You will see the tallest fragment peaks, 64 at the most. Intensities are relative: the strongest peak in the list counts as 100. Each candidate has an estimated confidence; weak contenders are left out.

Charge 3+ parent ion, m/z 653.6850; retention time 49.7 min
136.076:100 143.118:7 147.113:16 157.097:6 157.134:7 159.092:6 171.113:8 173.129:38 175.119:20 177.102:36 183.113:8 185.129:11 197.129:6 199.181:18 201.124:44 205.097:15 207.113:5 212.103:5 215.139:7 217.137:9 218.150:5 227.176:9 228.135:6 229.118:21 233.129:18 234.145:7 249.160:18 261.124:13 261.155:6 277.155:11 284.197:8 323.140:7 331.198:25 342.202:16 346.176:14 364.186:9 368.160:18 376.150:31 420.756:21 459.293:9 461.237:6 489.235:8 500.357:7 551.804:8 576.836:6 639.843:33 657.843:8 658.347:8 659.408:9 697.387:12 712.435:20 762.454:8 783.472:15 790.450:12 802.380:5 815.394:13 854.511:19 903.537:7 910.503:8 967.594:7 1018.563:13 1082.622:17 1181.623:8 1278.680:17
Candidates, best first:
* GFYLSIPYDIMTVKPSK (confidence 0.99)
Mods: none; Monoisotopic mass: 1958.0223 Da; Share of listed intensity explained: 43%; Cleavages seen: 12 of 16; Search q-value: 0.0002; Protein match: Outer membrane protein (VSAL_I0272, B6EPH7); Species: Aliivibrio salmonicida; Order not fixed by the main ion series: G1-F2, L4-I6, T12-V13
Fragment assignments:
imm Y 136.08
a2 177.10
y11++ 639.84
int. PYD 376.15
y3 331.20
b3 368.16
y11 1278.68
y1 147.11
b2 205.10
int. YLS-H2O 346.18
y9 1018.56
y7 790.45
int. YLS 364.19
y4 459.29
y6 659.41
int. IPYD 489.24
y10 1181.62
y8 903.54
y2 234.15
y3-H2O++ 157.10
int. SIPY 461.24

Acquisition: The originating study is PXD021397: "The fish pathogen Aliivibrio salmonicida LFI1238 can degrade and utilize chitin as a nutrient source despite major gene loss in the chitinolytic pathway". Sample from Aliivibrio salmonicida LFI1238. Sample details: strain: LFI1238; medium: minimal medium with 1% beta-chitin as sole carbon source; time: mid-exponential phase. Peptides were generated by digestion with trypsin. The spectra come from Q Exactive, and fragmentation was by HCD.